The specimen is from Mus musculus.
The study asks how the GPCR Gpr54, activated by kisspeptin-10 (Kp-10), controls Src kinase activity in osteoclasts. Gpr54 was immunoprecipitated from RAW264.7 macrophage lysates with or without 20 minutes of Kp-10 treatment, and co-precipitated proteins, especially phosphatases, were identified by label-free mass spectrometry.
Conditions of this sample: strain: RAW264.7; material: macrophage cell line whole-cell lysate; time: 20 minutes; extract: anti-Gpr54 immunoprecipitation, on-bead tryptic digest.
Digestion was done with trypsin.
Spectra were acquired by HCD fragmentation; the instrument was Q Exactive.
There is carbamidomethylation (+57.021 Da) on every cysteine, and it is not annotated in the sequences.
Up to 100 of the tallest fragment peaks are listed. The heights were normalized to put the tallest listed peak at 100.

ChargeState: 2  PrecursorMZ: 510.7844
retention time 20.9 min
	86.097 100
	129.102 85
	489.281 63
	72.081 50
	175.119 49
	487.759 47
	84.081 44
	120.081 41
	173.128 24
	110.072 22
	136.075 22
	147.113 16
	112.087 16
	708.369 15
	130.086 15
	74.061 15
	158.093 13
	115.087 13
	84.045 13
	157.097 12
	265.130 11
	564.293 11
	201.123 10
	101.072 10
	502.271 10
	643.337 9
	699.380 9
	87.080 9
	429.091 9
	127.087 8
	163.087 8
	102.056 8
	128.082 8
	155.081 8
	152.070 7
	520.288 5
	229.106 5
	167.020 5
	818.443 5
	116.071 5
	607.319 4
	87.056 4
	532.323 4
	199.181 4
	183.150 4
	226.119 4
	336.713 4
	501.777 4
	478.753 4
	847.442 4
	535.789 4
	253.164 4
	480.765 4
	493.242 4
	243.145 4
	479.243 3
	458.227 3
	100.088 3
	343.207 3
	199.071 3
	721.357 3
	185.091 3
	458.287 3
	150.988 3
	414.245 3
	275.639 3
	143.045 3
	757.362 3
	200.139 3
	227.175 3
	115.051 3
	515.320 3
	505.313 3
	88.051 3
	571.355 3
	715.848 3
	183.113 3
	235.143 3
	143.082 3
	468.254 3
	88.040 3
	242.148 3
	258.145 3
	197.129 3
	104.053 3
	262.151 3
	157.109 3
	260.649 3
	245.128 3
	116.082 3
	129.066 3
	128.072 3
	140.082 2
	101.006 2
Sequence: (carb)-IRTSPTFR
Chance of being right: 0.65
Close rivals: anything else [0.35]
Precursor neutral mass: 1019.554 Da
Ions assigned: 175.119 is y1 | 520.288 is y4 | 260.649 is y4^2 | 607.319 is y5 | 708.369 is y6 | 157.097 is b1 | 414.245 is b3 | 699.380 is b6 | 157.109 is y1-H2O | 158.093 is y1-NH3 | 847.442 is y7-NH3 | 129.102 is a1 | 501.777 is precursor-H2O^2 | 502.271 is precursor-NH3^2 | 74.061 is imm T | 86.097 is imm L/I | 112.087 is imm R-NH3 | 120.081 is imm F